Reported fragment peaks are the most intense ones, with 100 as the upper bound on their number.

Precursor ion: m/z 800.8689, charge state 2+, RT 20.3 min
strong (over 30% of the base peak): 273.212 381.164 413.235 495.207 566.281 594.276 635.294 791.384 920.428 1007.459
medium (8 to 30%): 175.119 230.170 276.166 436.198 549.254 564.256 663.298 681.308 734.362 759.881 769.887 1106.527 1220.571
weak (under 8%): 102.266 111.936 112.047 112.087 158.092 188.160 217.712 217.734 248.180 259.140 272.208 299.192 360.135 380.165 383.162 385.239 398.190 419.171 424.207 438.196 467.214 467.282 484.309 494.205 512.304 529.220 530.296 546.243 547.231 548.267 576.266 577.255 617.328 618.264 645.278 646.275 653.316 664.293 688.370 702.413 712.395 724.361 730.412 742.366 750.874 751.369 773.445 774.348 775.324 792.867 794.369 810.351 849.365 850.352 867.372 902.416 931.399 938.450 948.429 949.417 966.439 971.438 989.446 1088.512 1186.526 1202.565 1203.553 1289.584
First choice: [TMT6plex]-C[Trioxidation]NVSEGVAQC[Carbamidomethyl]TR, probability 90%
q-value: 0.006; Order not shown by the fragments: none
Peak annotations: 175.119 y1; 276.166 y2; 436.198 y3; 564.256 y4; 635.294 y5; 734.362 y6; 791.384 y7; 920.428 y8; 1007.459 y9; 1106.527 y10; 1220.571 y11; 381.164 b1; 495.207 b2; 594.276 b3; 681.308 b4; 810.351 b5; 867.372 b6; 966.439 b7; 158.092 y1-NH3; 259.140 y2-NH3; 419.171 y3-NH3; 546.243 y4-H2O; 547.231 y4-NH3; 618.264 y5-NH3; 902.416 y8-H2O; 989.446 y9-H2O; 1088.512 y10-H2O; 1202.565 y11-H2O; 1203.553 y11-NH3; 576.266 b3-H2O; 577.255 b3-NH3; 663.298 b4-H2O; 849.365 b6-H2O; 850.352 b6-NH3; 948.429 b7-H2O; 949.417 b7-NH3; 467.214 a2; 566.281 a3; 653.316 a4; 938.450 a7; 360.135 internal-AQC[Carbamidomethyl]; 112.087 imm R-NH3; 230.170 tag ion

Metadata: Organism: Rattus norvegicus. Recorded for this sample: material: adenohypophysis; multiplexed conditions: negative control and GnRH (gonadorelin) treated. Enzymatic digestion was performed using trypsin. How were the spectra acquired? On Q Exactive HF, using HCD.